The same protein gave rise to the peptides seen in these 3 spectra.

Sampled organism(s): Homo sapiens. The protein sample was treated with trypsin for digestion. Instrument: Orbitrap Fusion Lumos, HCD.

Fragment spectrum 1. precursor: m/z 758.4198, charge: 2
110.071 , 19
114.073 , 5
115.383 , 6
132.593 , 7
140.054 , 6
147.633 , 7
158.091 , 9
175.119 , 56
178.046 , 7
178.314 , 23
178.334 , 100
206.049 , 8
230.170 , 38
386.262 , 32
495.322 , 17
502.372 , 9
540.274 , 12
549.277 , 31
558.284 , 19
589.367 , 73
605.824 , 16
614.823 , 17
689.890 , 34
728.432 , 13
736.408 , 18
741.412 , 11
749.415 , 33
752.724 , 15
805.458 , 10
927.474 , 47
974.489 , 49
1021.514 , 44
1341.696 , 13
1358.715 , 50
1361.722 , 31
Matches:
  HK(+229.16)SETDTSLIR | near certain
Annotated peaks: 110.071 -> H immonium | 158.091 -> y1-NH3 | 175.119 -> y1 | 230.170 -> intact tag | 495.322 -> b2 | 549.277 -> b8-H2O^2+ | 558.284 -> b8^2+ | 589.367 -> y5 | 605.824 -> b9-H2O^2+ | 614.823 -> b9^2+ | 689.890 -> y10^2+ | 749.415 -> precursor-H2O^2+ | 927.474 -> b6 | 1021.514 -> y9

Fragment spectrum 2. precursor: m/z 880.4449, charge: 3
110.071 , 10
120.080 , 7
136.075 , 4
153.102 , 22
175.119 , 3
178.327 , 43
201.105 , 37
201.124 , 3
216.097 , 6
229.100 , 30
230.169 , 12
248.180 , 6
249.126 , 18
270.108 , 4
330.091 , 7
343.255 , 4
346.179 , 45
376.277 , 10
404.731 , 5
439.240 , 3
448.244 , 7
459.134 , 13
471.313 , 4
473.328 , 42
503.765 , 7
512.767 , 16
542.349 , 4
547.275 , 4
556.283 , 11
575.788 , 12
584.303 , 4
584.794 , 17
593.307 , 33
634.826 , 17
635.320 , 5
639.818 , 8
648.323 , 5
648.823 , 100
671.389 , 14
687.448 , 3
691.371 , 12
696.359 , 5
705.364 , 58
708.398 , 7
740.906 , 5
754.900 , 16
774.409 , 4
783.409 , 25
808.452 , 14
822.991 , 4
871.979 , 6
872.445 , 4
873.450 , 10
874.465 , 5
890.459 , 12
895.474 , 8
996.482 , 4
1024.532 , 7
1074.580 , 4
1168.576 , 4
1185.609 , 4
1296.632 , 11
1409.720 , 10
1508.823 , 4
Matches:
  (+229.16)-IQAEHSESGQLVGVDLNTGEPMV | near certain
Annotated peaks: 110.071 -> H immonium | 201.105 -> internal-PM-CO | 216.097 -> internal-NT | 229.100 -> internal-PM | 230.169 -> intact tag | 249.126 -> y2 | 343.255 -> b1 | 346.179 -> y3 | 404.731 -> b5^2+ | 439.240 -> b6-H2O^2+ | 448.244 -> b6^2+ | 471.313 -> b2 | 503.765 -> b7-H2O^2+ | 512.767 -> b7^2+ | 542.349 -> b3 | 547.275 -> b8-H2O^2+ | 556.283 -> b8^2+ | 575.788 -> b9-H2O^2+ | 584.794 -> b9^2+ | 639.818 -> b10-H2O^2+ | 648.823 -> b10^2+ | 671.389 -> b4 | 696.359 -> b11-H2O^2+ | 705.364 -> b11^2+ | 754.900 -> b12^2+ | 774.409 -> b13-H2O^2+ | 783.409 -> b13^2+ | 808.452 -> b5 | 890.459 -> b15^2+ | 1024.532 -> b7 | 1168.576 -> b9 | 1296.632 -> b10 | 1409.720 -> b11

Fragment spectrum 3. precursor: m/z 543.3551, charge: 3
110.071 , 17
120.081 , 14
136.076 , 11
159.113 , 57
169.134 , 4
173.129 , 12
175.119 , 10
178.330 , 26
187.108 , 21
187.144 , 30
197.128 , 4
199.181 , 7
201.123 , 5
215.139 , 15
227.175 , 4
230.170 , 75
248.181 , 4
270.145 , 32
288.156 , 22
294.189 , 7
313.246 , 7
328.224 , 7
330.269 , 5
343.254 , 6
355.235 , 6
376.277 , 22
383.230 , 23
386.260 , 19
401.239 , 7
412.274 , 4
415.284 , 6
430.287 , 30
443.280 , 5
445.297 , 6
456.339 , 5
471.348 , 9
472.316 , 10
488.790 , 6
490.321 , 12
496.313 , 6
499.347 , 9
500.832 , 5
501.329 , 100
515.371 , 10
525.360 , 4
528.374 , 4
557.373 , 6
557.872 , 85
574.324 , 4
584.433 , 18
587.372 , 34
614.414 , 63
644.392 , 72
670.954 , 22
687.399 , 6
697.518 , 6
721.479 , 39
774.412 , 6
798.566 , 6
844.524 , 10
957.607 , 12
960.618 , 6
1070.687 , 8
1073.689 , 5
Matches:
  SVTLLIK(+229.16)GPNK(+229.16) | near certain
Annotated peaks: 159.113 -> a2 | 173.129 -> internal-VT-CO | 187.108 -> b2 | 187.144 -> internal-TL-CO | 197.128 -> internal-TL-H2O | 199.181 -> internal-LL-CO | 201.123 -> internal-VT | 215.139 -> internal-TL | 227.175 -> internal-LL | 230.170 -> intact tag | 270.145 -> b3-H2O | 288.156 -> b3 | 294.189 -> y3^2+ | 328.224 -> internal-TLL | 376.277 -> y1 | 383.230 -> b4-H2O | 401.239 -> b4 | 415.284 -> internal-K(+229.16)G | 471.348 -> internal-IK(+229.16) | 490.321 -> y2 | 496.313 -> b5-H2O | 501.329 -> y5^2+ | 528.374 -> internal-IK(+229.16)G | 557.872 -> y6^2+ | 584.433 -> internal-LIK(+229.16) | 587.372 -> y3 | 614.414 -> y7^2+ | 644.392 -> y4 | 670.954 -> y8^2+ | 697.518 -> internal-LLIK(+229.16) | 721.479 -> y9^2+

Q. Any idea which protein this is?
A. T-complex protein 1 subunit zeta (CCT6A, P40227).

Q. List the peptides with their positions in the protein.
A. HKSETDTSLIR (198-208), SVTLLIKGPNK (371-381), IQAEHSESGQLVGVDLNTGEPMV (466-488).

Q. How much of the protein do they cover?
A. 45 of 531 residues; coverage 8%.